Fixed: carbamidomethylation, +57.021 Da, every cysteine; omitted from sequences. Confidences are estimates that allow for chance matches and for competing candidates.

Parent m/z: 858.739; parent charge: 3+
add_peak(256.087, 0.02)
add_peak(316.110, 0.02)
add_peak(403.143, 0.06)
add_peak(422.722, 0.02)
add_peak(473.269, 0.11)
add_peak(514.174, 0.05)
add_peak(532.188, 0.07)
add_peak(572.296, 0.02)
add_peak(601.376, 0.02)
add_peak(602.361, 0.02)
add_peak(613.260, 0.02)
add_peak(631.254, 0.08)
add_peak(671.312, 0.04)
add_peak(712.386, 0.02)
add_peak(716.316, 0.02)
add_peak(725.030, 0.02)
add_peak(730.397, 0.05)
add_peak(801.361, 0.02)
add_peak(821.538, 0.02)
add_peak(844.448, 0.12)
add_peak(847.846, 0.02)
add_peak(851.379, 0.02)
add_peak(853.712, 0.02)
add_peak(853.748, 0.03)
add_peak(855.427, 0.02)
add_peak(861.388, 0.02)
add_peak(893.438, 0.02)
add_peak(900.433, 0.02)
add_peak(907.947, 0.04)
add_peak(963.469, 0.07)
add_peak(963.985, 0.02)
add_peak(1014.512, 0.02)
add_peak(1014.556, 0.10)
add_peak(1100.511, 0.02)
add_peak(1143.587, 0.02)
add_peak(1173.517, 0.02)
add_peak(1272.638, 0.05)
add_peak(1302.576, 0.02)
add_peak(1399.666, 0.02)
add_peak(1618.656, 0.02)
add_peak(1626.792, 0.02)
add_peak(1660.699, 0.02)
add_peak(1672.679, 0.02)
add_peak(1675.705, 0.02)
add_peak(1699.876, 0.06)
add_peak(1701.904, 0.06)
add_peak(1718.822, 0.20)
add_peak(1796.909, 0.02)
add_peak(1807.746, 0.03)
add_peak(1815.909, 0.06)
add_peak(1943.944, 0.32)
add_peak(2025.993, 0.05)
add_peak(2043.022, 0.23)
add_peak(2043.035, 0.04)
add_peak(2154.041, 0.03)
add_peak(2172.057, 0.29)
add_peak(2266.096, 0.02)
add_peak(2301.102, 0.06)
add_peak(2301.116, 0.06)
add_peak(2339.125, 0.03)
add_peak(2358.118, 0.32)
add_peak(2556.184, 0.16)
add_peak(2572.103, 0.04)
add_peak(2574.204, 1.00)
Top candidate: DTGEEVEDGKIEEEGLNEKPGTAK
Certainty: almost certain, 99%
Next best: none found
PTMs: none | Molecular formula: C106H172N28O46 | Theoretical neutral mass: 2573.1981 Da | Intensity explained: 74% | Backbone bonds with an ion: 15 of 23 | Measured neutral mass: 2573.195 Da | Stretches of unproven order: D1-T2, G9-I11, G15-L16, P20-K24
Assigned peaks:
* 256.09 = b3-H2O
* 316.11 = int GEE
* 403.14 = b4
* 422.72 = y8^2
* 473.27 = y5
* 514.17 = b5-H2O
* 532.19 = b5
* 572.30 = y11^2
* 601.38 = y6
* 631.25 = b6
* 712.39 = y7-H2O
* 716.32 = b13^2
* 730.40 = y7
* 844.45 = y8
* 907.95 = y17^2
* 963.47 = y18-H2O^2
* 963.99 = y18-NH3^2
* 1014.56 = y10
* 1143.59 = y11
* 1173.52 = b11
* 1272.64 = y12
* 1302.58 = b12
* 1699.88 = y16
* 1796.91 = y17-H2O
* 1943.94 = y18
* 2025.99 = y19-NH3
* 2043.02 = y19
* 2154.04 = y20-H2O
* 2172.06 = y20
* 2301.12 = y21
* 2358.12 = y22
* 2574.20 = precursor

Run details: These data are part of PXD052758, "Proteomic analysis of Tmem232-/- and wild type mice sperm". The sample was sourced from Mus musculus. Recorded for this sample: material: sperm from caudal epididymis; time: 8 weeks old; multiplexed genotypes: Tmem232 knockout and wild type. Enzymatic digestion was performed using trypsin. The experiment used timsTOF Pro as its mass spectrometer. These are deconvoluted peaks, so an ion of higher charge, the precursor included, can appear at its 1+ m/z.